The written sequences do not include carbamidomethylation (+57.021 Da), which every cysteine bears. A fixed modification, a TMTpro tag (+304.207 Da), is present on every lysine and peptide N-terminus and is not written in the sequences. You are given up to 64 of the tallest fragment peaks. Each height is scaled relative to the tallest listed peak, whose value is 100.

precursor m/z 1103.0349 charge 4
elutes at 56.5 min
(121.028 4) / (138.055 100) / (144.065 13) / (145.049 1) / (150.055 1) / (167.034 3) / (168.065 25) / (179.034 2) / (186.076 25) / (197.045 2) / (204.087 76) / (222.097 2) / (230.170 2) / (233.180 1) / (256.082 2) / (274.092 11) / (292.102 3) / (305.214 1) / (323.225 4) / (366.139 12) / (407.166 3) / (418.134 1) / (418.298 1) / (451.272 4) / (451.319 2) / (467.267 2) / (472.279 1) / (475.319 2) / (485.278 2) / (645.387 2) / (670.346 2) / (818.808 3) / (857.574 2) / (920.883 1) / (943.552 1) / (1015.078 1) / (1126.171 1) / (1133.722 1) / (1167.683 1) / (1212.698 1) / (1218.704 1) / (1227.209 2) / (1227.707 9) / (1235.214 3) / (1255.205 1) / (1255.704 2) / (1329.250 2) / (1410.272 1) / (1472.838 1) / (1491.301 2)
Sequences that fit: unidentified
Measured neutral mass: 4408.110 Da

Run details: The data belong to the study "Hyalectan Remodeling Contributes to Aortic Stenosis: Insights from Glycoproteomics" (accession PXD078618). The biological source of the sample is Homo sapiens. Proteins were subjected to digestion with trypsin. Instrument = Orbitrap Ascend; fragmentation = HCD.